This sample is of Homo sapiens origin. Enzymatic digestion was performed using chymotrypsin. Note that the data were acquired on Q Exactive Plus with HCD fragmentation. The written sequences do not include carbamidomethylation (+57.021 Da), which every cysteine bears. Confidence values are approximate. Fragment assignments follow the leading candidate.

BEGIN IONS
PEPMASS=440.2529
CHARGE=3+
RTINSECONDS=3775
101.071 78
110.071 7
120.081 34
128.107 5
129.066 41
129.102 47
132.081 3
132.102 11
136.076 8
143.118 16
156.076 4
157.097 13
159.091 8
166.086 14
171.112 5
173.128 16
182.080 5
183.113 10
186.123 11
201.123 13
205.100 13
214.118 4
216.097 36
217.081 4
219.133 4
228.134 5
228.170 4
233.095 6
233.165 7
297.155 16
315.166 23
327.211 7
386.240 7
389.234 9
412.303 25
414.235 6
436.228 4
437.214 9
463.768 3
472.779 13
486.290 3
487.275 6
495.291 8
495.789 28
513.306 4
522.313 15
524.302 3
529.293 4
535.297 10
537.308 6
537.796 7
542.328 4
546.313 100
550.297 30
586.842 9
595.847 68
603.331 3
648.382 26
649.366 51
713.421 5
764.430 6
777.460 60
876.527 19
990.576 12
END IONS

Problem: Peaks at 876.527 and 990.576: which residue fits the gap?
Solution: Spacing 114.049 -> asparagine (N), residue mass 114.043.

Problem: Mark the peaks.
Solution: a2 (101.07); imm. F (120.08); b2 (129.07); internal-AV-CO (143.12); y1 (166.09); internal-AV (171.11); internal-VT-CO (173.13); internal-VT-H2O (183.11); internal-NV-CO (186.12); internal-VT (201.12); internal-NV (214.12); internal-TN (216.10); b3 (228.13); internal-VK (228.17); internal-VTN-H2O (297.16); internal-VTN (315.17); y6²⁺ (389.23); internal-VTNV (414.24); y3 (437.21); y8-NH3²⁺ (487.28); y8²⁺ (495.79); y9-H2O²⁺ (537.31); y9-NH3²⁺ (537.80); y9²⁺ (546.31); y4 (550.30); y10-H2O²⁺ (586.84); y10²⁺ (595.85); y5 (649.37); y6 (777.46); y7 (876.53); y8 (990.58)

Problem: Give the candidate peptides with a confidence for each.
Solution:
1. GAVTNVKVIRDF - 0.99

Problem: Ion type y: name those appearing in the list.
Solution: y1, y3, y4, y5, y6, y7, y8, y9 and y10.

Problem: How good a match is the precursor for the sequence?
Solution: The error is -2.7 ppm, given a calculated m/z of 440.2541.

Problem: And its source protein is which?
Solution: ELAV-like protein 1 (ELAVL1, Q15717), residues 268 to 279 (not unique: other genes encoding it, 2).

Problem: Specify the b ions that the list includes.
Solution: b2 and b3.